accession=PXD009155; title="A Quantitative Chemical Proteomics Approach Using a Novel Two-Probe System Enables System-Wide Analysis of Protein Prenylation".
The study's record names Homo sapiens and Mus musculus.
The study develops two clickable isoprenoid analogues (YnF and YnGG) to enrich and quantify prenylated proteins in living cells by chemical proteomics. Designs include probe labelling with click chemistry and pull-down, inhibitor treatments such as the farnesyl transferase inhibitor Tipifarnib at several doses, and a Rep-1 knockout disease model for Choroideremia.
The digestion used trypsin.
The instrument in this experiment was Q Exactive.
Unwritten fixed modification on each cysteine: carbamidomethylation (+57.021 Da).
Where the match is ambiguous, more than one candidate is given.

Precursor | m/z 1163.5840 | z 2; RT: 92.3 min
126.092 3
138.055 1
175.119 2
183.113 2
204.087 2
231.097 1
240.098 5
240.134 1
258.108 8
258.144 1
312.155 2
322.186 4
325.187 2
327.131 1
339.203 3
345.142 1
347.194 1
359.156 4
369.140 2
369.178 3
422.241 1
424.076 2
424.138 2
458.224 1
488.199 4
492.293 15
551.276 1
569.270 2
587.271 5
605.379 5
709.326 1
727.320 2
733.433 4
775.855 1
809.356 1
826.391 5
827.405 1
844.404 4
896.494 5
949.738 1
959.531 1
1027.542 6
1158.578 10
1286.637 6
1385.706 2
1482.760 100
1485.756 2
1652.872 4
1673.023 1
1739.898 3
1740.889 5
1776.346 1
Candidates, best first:
#1 VTEQESK[Acetyl]PVQMMYQIGLFR: 0.90
PTMs: acetylation on K7; Monoisotopic mass: 2325.1497 Da; Bond coverage: 14 of 18; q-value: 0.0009; Protein match: Ovalbumin (SERPINB14, P01012); Protein positions: 201-219; Organism: Gallus gallus; Measured neutral mass: 2325.153 Da; Order not shown by the fragments: V1-Q4, G16-L17
What each peak is:
- immonium K(ac)-NH3, 126.092
- y1, 175.119
- b2-H2O, 183.113
- internal TE, 231.097
- internal EQ-H2O, 240.098
- internal SK[Acetyl]-H2O, 240.134
- internal EQ, 258.108
- internal SK[Acetyl], 258.144
- b3-H2O, 312.155
- y2, 322.186
- internal PVQ, 325.187
- internal QES-H2O, 327.131
- internal QES, 345.142
- internal TEQ, 359.156
- b4, 458.224
- internal TEQE, 488.199
- y4, 492.293
- b5, 587.271
- y5, 605.379
- y6, 733.433
- b7-H2O, 826.391
- b7, 844.404
- y7, 896.494
- y8, 1027.542
- y9, 1158.578
- y10, 1286.637
- y11, 1385.706
- y12, 1482.760
- y13, 1652.872
- y14, 1739.898
- y14 isotope, 1740.889